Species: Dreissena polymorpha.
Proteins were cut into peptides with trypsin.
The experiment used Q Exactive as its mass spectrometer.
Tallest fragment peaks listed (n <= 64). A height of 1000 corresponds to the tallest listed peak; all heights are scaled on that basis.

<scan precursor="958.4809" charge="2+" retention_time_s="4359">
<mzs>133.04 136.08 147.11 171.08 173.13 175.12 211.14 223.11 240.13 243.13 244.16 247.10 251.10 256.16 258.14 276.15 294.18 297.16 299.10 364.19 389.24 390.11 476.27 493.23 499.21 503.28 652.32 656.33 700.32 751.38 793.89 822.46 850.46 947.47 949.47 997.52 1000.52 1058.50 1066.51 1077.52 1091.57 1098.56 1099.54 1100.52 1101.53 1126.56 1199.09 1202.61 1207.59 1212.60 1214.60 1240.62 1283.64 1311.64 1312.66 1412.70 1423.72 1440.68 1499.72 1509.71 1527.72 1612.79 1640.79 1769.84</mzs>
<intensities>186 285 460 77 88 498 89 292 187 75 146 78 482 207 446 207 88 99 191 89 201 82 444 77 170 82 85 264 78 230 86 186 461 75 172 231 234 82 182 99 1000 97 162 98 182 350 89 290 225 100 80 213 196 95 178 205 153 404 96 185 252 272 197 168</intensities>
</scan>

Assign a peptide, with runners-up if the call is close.
1. SRGFGFVVFENAESLEK	0.99

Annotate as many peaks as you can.
b8: 850.46
y1: 147.11
y2-H2O: 258.14
y4: 476.27
b13: 1440.68
b10: 1126.56
b12²⁺: 656.33
b14: 1527.72
b9: 997.52
b7: 751.38
b11: 1240.62
y2: 276.15
y3: 389.24
b15: 1640.79
a12: 1283.64
a8: 822.46
b14-H2O: 1509.71
y9: 1066.51
p-H2O²⁺: 949.47
b16: 1769.84
a14: 1499.72
b12: 1311.64
b6: 652.32
int. LE: 243.13
Probably co-isolated: SYIEGFQPSQADTVVFK [z=2] - b2 251.10, y2 294.18, b3 364.19, b4 493.23, y10 1091.57, y13 1423.72